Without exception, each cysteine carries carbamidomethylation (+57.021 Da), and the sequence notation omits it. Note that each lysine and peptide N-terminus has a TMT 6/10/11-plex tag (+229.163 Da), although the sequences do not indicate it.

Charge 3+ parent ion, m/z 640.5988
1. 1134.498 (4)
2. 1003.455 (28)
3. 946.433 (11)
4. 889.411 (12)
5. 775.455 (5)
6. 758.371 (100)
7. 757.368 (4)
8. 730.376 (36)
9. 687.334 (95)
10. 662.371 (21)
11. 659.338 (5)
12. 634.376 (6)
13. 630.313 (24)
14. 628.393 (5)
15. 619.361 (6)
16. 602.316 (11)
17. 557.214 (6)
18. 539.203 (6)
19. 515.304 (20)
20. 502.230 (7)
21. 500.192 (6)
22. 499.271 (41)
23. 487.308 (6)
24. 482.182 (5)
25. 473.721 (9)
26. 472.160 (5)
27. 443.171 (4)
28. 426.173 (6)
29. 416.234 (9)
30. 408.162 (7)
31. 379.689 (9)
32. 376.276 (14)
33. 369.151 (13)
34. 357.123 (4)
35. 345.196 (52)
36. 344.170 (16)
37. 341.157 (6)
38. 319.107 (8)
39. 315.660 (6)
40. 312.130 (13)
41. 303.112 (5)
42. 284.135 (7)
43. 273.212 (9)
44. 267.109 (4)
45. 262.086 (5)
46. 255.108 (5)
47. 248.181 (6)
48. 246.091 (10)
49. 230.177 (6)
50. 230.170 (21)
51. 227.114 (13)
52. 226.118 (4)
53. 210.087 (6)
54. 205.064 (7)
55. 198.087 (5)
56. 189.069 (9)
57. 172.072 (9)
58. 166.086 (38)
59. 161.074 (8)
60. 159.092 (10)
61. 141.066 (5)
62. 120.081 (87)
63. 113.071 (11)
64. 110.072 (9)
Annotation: 120.081 immonium F, 161.074 int(GM-CO), 166.086 y1, 172.072 int(GGG), 189.069 int(GM), 205.064 int(GM(+15.99)), 230.170 whole tag, 246.091 int(GMG), 262.086 int(GGM(+15.99)), 303.112 int(GGMG), 319.107 int(GGGM(+15.99)), 345.196 b1, 499.271 b3, 602.316 a4, 630.313 b4, 659.338 a5, 687.334 b5, 730.376 a6, 758.371 b6, 889.411 b7, 946.433 b8, 1003.455 b9, 1134.498 b10
Peptide: DPGMGAMGGMGGGM(+15.99)GGGMF, probability 50% or DPGMGAMGGMGGGMGGGM(+15.99)F, probability 40% or DPGMGAMGGM(+15.99)GGGMGGGMF, probability 10%
Source protein: 60 kDa heat shock protein, mitochondrial (HSPD1, P10809)
Position in protein: 555-573
Neutral mass: 1918.775 Da

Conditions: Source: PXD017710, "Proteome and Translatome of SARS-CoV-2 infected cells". Sample organism: Homo sapiens. Recorded for this sample: run type: fraction series; material: cells; fraction: 5. Digestion of the proteins employed trypsin. Setup: Q Exactive HF, HCD.